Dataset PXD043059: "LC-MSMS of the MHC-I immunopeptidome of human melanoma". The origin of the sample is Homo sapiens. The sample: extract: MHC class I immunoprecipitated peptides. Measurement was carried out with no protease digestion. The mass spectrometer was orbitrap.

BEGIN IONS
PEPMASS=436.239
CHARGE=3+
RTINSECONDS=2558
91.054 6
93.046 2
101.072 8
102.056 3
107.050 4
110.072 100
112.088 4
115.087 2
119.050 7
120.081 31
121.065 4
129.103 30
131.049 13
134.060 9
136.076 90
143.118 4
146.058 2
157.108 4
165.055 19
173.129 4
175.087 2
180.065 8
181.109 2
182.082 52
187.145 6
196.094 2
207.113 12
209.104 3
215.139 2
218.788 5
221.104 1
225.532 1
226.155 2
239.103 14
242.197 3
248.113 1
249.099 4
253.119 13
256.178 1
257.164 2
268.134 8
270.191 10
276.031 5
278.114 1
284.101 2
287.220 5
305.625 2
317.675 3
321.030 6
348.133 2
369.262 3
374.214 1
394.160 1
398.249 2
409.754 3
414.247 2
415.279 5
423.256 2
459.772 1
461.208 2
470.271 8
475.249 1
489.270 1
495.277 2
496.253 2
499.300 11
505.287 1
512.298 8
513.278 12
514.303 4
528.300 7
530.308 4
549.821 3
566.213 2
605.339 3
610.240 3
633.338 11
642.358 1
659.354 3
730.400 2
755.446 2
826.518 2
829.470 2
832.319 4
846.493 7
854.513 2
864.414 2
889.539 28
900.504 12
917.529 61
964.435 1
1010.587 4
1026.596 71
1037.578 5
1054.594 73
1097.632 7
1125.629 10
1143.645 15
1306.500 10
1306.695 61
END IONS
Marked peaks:
* 182.08 = y_1 +Y
* 253.12 = y_2 +A
* 829.47 = y_7
* 317.68 = b_5++
* 374.21 = b_6++ +L
* 846.49 = b_7 +V
* 917.53 = b_8 +A
* 1054.59 = b_9 +H
* 1125.63 = b_10 +A
* 730.40 = b_6-NH3
* 900.50 = b_8-NH3
* 207.11 = a_2
* 889.54 = a_8
* 1026.60 = a_9
* 1097.63 = a_10
* 1306.70 = parent
* 181.11 = internal-AH-CO
* 209.10 = internal-AH
* 242.20 = internal-RL-CO
* 270.19 = internal-RL
* 369.26 = internal-RLV
* 110.07 = Imm-H
* 112.09 = Imm-R-NH3
* 120.08 = Imm-F
* 136.08 = Imm-Y
First choice: SFRSRLVAHAY
P(correct): 0.99
Theoretical neutral mass: 1305.6942 Da; Matched intensity: 65%; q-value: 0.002; Precursor neutral mass: 1305.695 Da